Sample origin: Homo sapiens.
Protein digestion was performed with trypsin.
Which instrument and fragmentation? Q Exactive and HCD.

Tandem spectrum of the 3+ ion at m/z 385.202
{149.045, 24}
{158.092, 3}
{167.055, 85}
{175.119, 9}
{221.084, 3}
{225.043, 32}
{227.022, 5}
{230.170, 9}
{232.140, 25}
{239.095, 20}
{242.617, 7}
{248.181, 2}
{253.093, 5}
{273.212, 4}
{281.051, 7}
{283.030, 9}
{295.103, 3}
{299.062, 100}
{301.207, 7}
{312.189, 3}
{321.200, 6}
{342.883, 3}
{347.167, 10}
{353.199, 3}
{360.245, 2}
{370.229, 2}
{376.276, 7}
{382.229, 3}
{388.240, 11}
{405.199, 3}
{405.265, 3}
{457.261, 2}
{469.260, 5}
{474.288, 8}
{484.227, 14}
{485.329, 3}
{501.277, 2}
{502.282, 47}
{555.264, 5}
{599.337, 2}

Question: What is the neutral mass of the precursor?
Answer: In daltons, 1152.584, from (m/z − 1.00728) × 3.

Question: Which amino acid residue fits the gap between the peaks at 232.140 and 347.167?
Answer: Delta = 115.027; match: asparagine (N) with deamidation (residue mass 115.027).

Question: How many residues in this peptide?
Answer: Length: 9 residues.

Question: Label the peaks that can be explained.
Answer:
  158.092 y1-NH3
  175.119 y1
  230.170 tag ion
  232.140 y2
  242.617 y4(2+)
  273.212 a1
  301.207 b1
  347.167 y3
  360.245 a2
  370.229 b2-H2O
  388.240 b2
  474.288 a3
  484.227 y4
  502.282 b3
  555.264 y5
  599.337 b4

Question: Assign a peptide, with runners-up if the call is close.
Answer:
1. (tmt)-ASNPAHN(deam)GR (confidence 0.99)

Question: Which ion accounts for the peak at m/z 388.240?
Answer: m/z 388.240 is identified as b2, representing the first 2 residues (AS), charge 1+.

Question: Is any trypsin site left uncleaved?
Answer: Missed sites: 0.

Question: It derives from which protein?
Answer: Mucin-5AC (MUC5AC, P98088), residues 71 to 79.